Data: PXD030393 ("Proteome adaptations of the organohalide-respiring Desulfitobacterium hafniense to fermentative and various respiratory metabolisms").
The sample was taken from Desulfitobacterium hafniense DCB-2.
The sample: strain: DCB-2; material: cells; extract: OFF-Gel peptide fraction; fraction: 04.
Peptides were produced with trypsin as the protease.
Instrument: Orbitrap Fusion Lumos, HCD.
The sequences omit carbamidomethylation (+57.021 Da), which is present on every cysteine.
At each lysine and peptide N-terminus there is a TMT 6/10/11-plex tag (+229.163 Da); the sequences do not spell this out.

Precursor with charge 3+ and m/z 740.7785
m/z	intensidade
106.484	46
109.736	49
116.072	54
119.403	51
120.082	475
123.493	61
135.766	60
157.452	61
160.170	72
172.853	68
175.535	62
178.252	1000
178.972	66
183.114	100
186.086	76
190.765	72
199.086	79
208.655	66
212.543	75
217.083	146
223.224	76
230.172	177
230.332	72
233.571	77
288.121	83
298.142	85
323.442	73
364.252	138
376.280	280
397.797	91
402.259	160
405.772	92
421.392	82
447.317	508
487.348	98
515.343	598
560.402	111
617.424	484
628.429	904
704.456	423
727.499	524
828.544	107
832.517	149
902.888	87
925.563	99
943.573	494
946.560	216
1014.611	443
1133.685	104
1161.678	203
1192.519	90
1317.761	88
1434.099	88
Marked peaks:
y1+ +K	376.28
y2+ +A	447.32
y3+ +L	560.40
y4+ +G	617.42
y5+ +S	704.46
y6+ +Q	832.52
y7+ +N	946.56
b2+ +TA	402.26
b3+ +L	515.34
b4+ +L	628.43
b5+ +V	727.50
b6+ +T	828.54
b7+ +D	943.57
b8+ +A	1014.61
b9+ +F	1161.68
b7-H2O+	925.56
a3+	487.35
a9+	1133.69
int. TD	217.08
int. TDA	288.12
imm F	120.08
cleaved tag	230.17
Peptide call: TALLVTDAFLNQSGLAK (confidence 0.99)
Modified residues: only the fixed ones
Share of listed intensity explained: 68%
Bond coverage: 15 of 16
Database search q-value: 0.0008
Order not fixed by the main ion series: T1-A2